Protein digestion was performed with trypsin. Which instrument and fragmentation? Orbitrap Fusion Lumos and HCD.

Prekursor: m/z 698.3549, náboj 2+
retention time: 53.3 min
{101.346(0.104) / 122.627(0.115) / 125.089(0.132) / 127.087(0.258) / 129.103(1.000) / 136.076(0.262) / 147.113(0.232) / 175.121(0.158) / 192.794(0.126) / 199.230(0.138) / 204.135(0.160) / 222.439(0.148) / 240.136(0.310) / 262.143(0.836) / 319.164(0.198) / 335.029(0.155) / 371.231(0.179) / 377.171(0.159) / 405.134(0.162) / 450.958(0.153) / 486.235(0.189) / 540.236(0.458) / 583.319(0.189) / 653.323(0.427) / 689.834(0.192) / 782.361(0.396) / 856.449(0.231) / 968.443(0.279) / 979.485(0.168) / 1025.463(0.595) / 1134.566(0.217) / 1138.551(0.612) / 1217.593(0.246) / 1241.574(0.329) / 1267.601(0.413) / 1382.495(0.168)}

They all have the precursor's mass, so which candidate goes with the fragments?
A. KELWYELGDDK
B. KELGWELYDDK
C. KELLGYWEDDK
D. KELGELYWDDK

(B)

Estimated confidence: fairly high
What each peak is: 129.103 = y1-H2O, 136.076 = immonium Y, 147.113 = y1, 240.136 = b2-H2O, 262.143 = y2, 371.231 = b3, 377.171 = y3, 540.236 = y4, 653.323 = y5, 689.834 = parent-NH3^2+, 782.361 = y6, 856.449 = b7, 968.443 = y7, 1025.463 = y8, 1134.566 = b9, 1138.551 = y9, 1267.601 = y10